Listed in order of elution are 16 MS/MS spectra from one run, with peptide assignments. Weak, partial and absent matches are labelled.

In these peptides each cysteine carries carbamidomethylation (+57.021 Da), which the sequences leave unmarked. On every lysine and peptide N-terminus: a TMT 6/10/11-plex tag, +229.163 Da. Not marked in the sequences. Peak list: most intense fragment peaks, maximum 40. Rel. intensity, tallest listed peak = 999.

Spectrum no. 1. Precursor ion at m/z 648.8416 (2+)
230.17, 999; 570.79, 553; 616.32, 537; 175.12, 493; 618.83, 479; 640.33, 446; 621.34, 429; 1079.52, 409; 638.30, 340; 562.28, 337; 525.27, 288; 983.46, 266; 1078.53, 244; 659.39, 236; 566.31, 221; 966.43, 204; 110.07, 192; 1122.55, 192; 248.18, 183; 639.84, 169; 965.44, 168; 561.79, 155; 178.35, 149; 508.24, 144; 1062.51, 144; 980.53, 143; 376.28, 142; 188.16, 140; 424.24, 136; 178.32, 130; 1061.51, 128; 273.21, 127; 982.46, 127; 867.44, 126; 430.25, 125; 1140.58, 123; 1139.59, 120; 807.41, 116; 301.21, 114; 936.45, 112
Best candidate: AEADVASLNR plus a sodium ion in place of a proton (+21.982 Da), site not determined (uncertain)
Measured neutral mass: 1295.669 Da
Peak assignments: 175.12 is y1 | 230.17 is intact tag | 273.21 is a1 | 301.21 is b1 | 430.25 is b2 | 638.30 is b4 | 639.84 is parent-H2O^2+ | 640.33 is parent-NH3^2+ | 659.39 is y6 | 867.44 is y8

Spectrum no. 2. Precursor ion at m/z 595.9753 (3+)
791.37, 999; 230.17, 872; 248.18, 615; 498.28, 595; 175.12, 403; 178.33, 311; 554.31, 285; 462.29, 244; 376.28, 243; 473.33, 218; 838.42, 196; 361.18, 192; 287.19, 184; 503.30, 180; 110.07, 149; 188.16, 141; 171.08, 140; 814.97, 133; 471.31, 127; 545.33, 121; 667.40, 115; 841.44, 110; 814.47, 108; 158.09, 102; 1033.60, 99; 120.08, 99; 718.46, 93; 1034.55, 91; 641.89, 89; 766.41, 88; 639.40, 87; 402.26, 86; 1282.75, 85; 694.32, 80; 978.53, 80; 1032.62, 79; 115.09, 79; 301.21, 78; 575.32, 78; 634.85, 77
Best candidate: GPP[Oxidation]GLRGDPGFEGER (favoured)
Measured neutral mass: 1784.904 Da
Peak assignments: 120.08 is imm(F) | 158.09 is y1-NH3 | 175.12 is y1 | 230.17 is intact tag | 287.19 is b1 | 361.18 is y3 | 498.28 is b8^2+ | 554.31 is b4 | 575.32 is b10^2+ | 639.40 is a5 | 667.40 is b5 | 694.32 is y6 | 791.37 is y7 | 978.53 is b8-NH3

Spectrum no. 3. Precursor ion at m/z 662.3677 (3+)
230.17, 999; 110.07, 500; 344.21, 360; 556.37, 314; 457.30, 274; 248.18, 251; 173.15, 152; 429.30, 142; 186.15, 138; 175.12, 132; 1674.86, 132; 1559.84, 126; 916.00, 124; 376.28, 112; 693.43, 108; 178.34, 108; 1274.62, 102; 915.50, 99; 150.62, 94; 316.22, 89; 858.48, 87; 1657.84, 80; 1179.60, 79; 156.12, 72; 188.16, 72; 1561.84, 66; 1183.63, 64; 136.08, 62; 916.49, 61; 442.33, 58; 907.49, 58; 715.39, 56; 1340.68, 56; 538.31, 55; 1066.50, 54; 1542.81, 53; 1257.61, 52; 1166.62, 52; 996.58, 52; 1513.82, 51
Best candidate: NLVHIITHGEEKD + a sodium ion in place of a proton (+21.982 Da) (site open) (probable)
Organism: Homo sapiens
Measured neutral mass: 1984.081 Da
Peak assignments: 110.07 is imm(H) | 230.17 is intact tag | 316.22 is a1 | 344.21 is b1 | 429.30 is a2 | 457.30 is b2 | 556.37 is b3 | 693.43 is b4 | 1066.50 is y7 | 1179.60 is y8

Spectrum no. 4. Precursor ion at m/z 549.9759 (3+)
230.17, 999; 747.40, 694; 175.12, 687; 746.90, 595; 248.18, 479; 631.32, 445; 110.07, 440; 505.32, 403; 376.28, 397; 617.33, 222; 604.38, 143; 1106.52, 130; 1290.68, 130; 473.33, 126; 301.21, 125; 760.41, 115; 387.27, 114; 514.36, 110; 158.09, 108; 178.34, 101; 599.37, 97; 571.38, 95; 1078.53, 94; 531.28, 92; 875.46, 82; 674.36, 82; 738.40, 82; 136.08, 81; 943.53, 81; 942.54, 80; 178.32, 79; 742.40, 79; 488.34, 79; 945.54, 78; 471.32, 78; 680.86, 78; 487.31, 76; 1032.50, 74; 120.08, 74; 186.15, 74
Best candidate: ALGQNPTQAEVLR, carrying a sodium ion in place of a proton (+21.982 Da) at an undetermined site (outside chance)
Measured neutral mass: 1646.906 Da
Peak assignments: 158.09 is y1-NH3 | 175.12 is y1 | 230.17 is intact tag | 301.21 is b1 | 387.27 is y3 | 471.32 is b3 | 571.38 is a4 | 599.37 is b4 | 674.36 is y12^2+ | 1032.50 is y9-NH3

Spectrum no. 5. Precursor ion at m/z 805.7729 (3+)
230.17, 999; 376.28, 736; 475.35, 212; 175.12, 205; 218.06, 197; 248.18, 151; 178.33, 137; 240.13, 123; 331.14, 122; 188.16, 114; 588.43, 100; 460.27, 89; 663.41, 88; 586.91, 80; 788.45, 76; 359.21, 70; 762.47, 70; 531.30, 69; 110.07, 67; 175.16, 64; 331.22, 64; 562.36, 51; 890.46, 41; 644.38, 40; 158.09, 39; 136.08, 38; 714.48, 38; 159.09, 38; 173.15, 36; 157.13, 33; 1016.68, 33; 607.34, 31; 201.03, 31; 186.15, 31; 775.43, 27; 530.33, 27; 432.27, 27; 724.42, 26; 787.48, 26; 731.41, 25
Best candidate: TEALMDAQKEDFNSK picked at isotope +1 (secure)
Mods: only the fixed ones
Elemental formula: C96[13C]12H175N22[15N]3O34S
Theoretical neutral mass: 2413.2768 Da
Organism: Homo sapiens
Measured neutral mass: 2414.297 Da (M+1 peak)
Order not shown by the fragments: A7-D11, F12-S14
Peak assignments: 230.17 is intact tag | 331.22 is b1 | 376.28 is y1 | 432.27 is a2 | 460.27 is b2 | 531.30 is b3 | 644.38 is b4 | 724.42 is y4 | 775.43 is b5 | 890.46 is b6

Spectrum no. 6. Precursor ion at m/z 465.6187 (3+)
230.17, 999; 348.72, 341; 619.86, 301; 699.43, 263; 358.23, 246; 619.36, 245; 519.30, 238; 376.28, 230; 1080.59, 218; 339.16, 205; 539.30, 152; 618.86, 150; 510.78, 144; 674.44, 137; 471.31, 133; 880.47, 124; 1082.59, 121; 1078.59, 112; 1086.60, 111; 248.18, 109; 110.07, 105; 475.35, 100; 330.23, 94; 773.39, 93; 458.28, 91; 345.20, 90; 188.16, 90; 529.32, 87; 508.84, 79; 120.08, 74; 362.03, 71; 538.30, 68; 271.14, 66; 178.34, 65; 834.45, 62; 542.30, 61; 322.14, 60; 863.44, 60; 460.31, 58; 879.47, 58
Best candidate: QIIDAINK with a sodium ion in place of a proton (+21.982 Da) (unlocalised) (uncertain)
Measured neutral mass: 1393.834 Da
Peak assignments: 230.17 is intact tag | 330.23 is a1 | 358.23 is b1 | 376.28 is y1 | 471.31 is b2 | 674.44 is y4

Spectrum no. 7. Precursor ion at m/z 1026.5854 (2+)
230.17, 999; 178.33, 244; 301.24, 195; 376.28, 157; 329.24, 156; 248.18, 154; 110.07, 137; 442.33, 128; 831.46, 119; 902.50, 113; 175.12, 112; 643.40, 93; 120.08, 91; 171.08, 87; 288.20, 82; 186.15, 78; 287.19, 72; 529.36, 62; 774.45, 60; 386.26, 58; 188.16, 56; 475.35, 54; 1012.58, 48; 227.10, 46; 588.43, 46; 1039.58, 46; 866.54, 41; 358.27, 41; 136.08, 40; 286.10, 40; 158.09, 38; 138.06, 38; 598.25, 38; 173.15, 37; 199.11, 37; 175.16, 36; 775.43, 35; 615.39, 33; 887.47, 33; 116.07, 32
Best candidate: VLSNMGAHFGGYLVK picked at isotope +1 (secure)
Mods: only the fixed ones
Elemental formula: C89[13C]8H153N21[15N]2O23S
Theoretical neutral mass: 2050.1439 Da
Organism: Homo sapiens
Measured neutral mass: 2051.156 Da (M+1 peak)
Order not shown by the fragments: F9-Y12
Peak assignments: 110.07 is imm(H) | 120.08 is imm(F) | 136.08 is imm(Y) | 230.17 is intact tag | 301.24 is a1 | 329.24 is b1 | 358.27 is y1-H2O | 376.28 is y1 | 442.33 is b2 | 475.35 is y2 | 529.36 is b3 | 588.43 is y3 | 643.40 is b4 | 774.45 is b5 | 831.46 is b6 | 902.50 is b7 | 1039.58 is b8

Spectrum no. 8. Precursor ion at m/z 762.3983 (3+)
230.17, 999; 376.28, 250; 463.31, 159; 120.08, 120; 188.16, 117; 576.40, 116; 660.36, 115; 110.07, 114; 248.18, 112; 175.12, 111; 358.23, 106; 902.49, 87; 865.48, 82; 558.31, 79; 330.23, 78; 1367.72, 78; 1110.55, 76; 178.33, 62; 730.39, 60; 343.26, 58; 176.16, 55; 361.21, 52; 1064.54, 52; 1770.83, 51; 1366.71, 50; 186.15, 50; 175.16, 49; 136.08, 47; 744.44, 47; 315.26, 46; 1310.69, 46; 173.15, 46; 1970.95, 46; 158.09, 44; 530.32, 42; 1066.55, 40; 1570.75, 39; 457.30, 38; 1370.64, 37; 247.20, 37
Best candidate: QAEMEGAVQSIQGELSK plus a sodium ion in place of a proton (+21.982 Da), site not determined (uncertain)
Measured neutral mass: 2284.173 Da
Peak assignments: 230.17 is intact tag | 330.23 is a1 | 358.23 is b1 | 376.28 is y1 | 463.31 is y2 | 530.32 is a3 | 558.31 is b3 | 576.40 is y3

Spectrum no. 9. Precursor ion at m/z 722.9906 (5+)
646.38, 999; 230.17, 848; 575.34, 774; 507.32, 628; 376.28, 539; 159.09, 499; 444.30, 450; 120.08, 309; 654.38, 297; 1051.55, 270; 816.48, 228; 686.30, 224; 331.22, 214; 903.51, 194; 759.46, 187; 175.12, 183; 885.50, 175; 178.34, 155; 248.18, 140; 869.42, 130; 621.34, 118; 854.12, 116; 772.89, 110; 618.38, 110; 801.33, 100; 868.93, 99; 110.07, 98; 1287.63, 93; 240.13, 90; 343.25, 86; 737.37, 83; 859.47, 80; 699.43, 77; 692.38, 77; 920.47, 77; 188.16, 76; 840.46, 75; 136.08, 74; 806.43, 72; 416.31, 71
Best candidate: TLMALGSLAVTKN[Deamidated]DGHYRGDPNWFMK (uncertain); else TLMALGSLAVTKNDGHYRGDPNWFMK picked at isotope +1 (outside chance)
The extra dalton could be deamidation or an isotope peak.
Measured neutral mass: 3609.917 Da
Peak assignments for the first candidate: 110.07 is imm(H) | 120.08 is imm(F) | 136.08 is imm(Y) | 159.09 is imm(W) | 230.17 is intact tag | 331.22 is b1 | 376.28 is y1 | 416.31 is a2 | 444.30 is b2 | 507.32 is y2 | 575.34 is b3 | 618.38 is a4 | 646.38 is b4 | 654.38 is y3 | 759.46 is b5 | 816.48 is b6 | 840.46 is y4 | 854.12 is b20^3+ | 868.93 is y12^2+ | 869.42 is y12^2+ iso1 | 885.50 is b7-H2O | 903.51 is b7 | 1051.55 is y6

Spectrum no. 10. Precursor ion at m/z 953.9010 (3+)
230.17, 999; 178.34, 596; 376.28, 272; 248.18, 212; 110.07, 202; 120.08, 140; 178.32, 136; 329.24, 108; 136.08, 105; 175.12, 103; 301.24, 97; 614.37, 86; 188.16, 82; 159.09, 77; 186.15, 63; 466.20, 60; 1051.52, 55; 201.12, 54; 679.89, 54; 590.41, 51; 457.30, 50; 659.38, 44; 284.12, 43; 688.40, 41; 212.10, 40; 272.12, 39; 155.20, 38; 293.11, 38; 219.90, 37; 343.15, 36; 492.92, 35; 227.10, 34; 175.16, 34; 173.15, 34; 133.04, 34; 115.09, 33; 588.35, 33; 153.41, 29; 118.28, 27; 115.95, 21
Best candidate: VAGMAKPNMIISVNGDVITIK picked at isotope +1 (probable); else VAGMAKPNMIISVN[Deamidated]GDVITIK (outside chance)
The extra dalton could be deamidation or an isotope peak.
Mods: only the fixed ones
Elemental formula: C119[13C]12H227N28[15N]3O34S2
Theoretical neutral mass: 2857.6742 Da
Organism: Homo sapiens
Measured neutral mass: 2858.681 Da (M+1 peak)
Order not shown by the fragments: A2-G3, M4-A5, K6-N8, I10-I18, T19-I20
Peak assignments for the first candidate: 230.17 is intact tag | 301.24 is a1 | 329.24 is b1 | 376.28 is y1 | 457.30 is b3 | 590.41 is y3 | 614.37 is b8^2+ | 659.38 is b5 | 679.89 is b9^2+

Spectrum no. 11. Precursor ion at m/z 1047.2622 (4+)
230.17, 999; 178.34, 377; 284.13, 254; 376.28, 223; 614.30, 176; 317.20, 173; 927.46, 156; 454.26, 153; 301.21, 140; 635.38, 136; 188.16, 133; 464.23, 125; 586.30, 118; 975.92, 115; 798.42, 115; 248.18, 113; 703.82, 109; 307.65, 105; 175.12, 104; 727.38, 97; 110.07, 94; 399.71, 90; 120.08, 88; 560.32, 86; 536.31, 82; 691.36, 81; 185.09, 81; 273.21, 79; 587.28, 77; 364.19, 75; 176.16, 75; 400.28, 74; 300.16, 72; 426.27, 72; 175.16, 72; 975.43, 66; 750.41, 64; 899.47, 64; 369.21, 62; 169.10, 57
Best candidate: SHCIAEVENDEMPADLPSLAADFVESKDVCK plus a sodium ion in place of a proton (+21.982 Da), site not determined (uncertain)
Measured neutral mass: 4185.020 Da
Peak assignments: 110.07 is imm(H) | 120.08 is imm(F) | 169.10 is int(PA) | 185.09 is int(PS) | 230.17 is intact tag | 284.13 is int(PAD) | 300.16 is int(AEV) | 307.65 is b3^2+ | 317.20 is b1 | 364.19 is b4^2+ | 369.21 is int(PSLA) | 376.28 is y1 | 399.71 is b5^2+ | 426.27 is a2 | 454.26 is b2 | 464.23 is b6^2+ | 536.31 is y2 | 586.30 is a3 | 614.30 is b3 | 635.38 is y3 | 703.82 is b10^2+ | 727.38 is b4 | 798.42 is b5 | 899.47 is a6 | 927.46 is b6

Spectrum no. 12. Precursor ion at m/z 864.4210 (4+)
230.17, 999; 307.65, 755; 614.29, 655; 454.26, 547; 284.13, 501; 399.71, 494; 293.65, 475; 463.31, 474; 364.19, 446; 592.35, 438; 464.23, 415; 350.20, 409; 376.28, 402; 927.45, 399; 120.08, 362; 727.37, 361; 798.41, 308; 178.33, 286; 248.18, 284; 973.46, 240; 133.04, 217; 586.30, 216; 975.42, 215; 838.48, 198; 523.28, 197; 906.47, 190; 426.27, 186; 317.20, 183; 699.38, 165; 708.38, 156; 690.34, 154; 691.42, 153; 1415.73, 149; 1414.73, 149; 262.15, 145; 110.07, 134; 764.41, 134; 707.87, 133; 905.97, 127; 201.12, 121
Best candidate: SHCIAEVENDEMPADLPSLAADFVESK plus a sodium ion in place of a proton (+21.982 Da), site not determined (probable)
Organism: Homo sapiens
Measured neutral mass: 3453.655 Da
Peak assignments: 110.07 is imm(H) | 120.08 is imm(F) | 133.04 is imm(C(cam)) | 201.12 is int(SL) | 230.17 is intact tag | 284.13 is int(PAD) | 307.65 is b3^2+ | 317.20 is b1 | 364.19 is b4^2+ | 376.28 is y1 | 399.71 is b5^2+ | 426.27 is a2 | 454.26 is b2 | 463.31 is y2 | 464.23 is b6^2+ | 586.30 is a3 | 592.35 is y3 | 614.29 is b3 | 691.42 is y4 | 699.38 is a4 | 707.87 is y11^2+ | 708.38 is y11^2+ iso1 | 727.37 is b4 | 764.41 is y12^2+ | 798.41 is b5 | 838.48 is y5 | 905.97 is y15^2+ | 906.47 is y15^2+ iso1 | 927.45 is b6 | 1414.73 is y11 | 1415.73 is y11 iso1

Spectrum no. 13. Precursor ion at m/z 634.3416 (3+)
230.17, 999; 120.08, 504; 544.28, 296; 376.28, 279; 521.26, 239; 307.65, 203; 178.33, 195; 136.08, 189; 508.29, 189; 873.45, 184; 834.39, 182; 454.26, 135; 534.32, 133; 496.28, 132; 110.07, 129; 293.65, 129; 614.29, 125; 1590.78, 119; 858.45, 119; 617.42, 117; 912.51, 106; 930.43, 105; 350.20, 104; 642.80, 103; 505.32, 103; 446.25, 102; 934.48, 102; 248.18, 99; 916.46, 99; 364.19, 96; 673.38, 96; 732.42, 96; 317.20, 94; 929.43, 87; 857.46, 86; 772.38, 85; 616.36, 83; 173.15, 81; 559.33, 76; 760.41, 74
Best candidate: SEWSDLLSDLQK and a sodium ion in place of a proton (+21.982 Da), position not fixed by the fragments (uncertain)
Measured neutral mass: 1900.003 Da
Peak assignments: 230.17 is intact tag | 317.20 is b1 | 376.28 is y1 | 446.25 is b2 | 534.32 is y7^2+ | 617.42 is y3 | 834.39 is b5

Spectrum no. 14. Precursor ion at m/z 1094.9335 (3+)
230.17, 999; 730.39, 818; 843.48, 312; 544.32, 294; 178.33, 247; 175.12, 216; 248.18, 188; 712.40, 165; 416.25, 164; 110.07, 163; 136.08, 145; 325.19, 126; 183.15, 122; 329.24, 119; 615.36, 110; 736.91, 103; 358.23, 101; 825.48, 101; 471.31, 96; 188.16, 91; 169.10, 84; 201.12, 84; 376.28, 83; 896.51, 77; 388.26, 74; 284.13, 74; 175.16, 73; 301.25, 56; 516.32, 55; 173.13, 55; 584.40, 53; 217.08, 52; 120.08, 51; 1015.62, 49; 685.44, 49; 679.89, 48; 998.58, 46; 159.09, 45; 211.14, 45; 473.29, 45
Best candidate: WQPAIATVDSYVISYTGEKVPEITR picked at isotope +1 (probable)
Mods: only the fixed ones
Elemental formula: C145[13C]8H239N33[15N]2O44
Theoretical neutral mass: 3280.7749 Da
Organism: Homo sapiens
Measured neutral mass: 3281.779 Da (M+1 peak)
Order not shown by the fragments: P3-A4, T7-Y15, T16-V20, P21-T24
Peak assignments: 136.08 is imm(Y) | 159.09 is imm(W) | 175.12 is y1 | 230.17 is intact tag | 388.26 is a1 | 416.25 is b1 | 516.32 is a2 | 544.32 is b2 | 615.36 is y5 | 679.89 is y10^2+ | 712.40 is b4 | 825.48 is b5 | 896.51 is b6

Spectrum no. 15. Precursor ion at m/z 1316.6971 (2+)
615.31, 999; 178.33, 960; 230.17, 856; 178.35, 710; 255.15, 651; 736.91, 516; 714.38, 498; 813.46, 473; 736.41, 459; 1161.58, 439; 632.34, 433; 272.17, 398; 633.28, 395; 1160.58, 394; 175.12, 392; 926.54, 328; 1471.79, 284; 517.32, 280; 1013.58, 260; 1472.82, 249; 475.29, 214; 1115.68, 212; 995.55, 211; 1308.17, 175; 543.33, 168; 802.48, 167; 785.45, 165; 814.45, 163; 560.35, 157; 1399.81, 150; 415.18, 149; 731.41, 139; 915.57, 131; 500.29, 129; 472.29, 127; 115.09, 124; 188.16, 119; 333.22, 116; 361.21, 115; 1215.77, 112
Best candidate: MRDVVLSIVNDLTIAESNCPR picked at isotope +1 (probable)
Mods: only the fixed ones
Elemental formula: C108[13C]4H192N31[15N]O36S2
Theoretical neutral mass: 2630.3723 Da
Organism: Homo sapiens
Measured neutral mass: 2631.380 Da (M+1 peak)
Order not shown by the fragments: V5-D11, L12-E16, S17-C19
Peak assignments: 175.12 is y1 | 230.17 is intact tag | 255.15 is y2-NH3 | 272.17 is y2 | 333.22 is a1 | 361.21 is b1 | 415.18 is y3-NH3 | 500.29 is b2-NH3 | 517.32 is b2 | 615.31 is b3-NH3 | 632.34 is b3 | 633.28 is y5 | 714.38 is b4-NH3 | 731.41 is b4 | 736.41 is b11^2+ | 736.91 is b11^2+ iso1 | 813.46 is b5-NH3 | 926.54 is b6-NH3 | 1013.58 is b7-NH3 | 1160.58 is y10 | 1161.58 is y10 iso1

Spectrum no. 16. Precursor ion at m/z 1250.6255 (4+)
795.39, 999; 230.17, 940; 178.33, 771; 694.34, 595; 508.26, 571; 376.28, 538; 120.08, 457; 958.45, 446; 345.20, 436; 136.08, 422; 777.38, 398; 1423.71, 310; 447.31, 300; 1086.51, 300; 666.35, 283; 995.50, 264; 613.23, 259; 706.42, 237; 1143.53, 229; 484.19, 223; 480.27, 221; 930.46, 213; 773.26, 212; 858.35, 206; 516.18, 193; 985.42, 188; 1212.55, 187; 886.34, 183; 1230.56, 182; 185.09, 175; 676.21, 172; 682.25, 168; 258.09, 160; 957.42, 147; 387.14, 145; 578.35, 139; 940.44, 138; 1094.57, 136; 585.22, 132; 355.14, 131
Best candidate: DYWTYQGSFTTPPCEECIVWLLLKEPMTVSSDQMAK picked at isotope +1 (probable)
Mods: only the fixed ones
Elemental formula: C217[13C]12H348N47[15N]3O66S4
Theoretical neutral mass: 4997.4608 Da
Organism: Homo sapiens
Measured neutral mass: 4998.473 Da (M+1 peak)
Order not shown by the fragments: F9-E25, P26-T28, S30-D32
Peak assignments: 120.08 is imm(F) | 136.08 is imm(Y) | 230.17 is intact tag | 258.09 is int(PC) | 345.20 is b1 | 355.14 is int(PPC) | 376.28 is y1 | 387.14 is int(PCE) | 447.31 is y2 | 480.27 is a2 | 484.19 is int(PPCE) | 508.26 is b2 | 516.18 is int(PCEE) | 578.35 is y3 | 613.23 is int(PPCEE) | 666.35 is a3 | 676.21 is int(PCEEC) | 694.34 is b3 | 706.42 is y4 | 773.26 is int(PPCEEC) | 777.38 is b4-H2O | 795.39 is b4 | 930.46 is a5 | 940.44 is b5-H2O | 958.45 is b5 | 995.50 is y7 | 1086.51 is b6 | 1094.57 is y8 | 1143.53 is b7 | 1212.55 is b8-H2O | 1230.56 is b8 | 1423.71 is y11

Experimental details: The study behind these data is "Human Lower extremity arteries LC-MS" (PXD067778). Sample source (organism): Homo sapiens. Recorded for this sample: material: lower extremity artery. The proteins underwent trypsin digestion. The spectra come from TripleTOF 5600, and fragmentation was by HCD.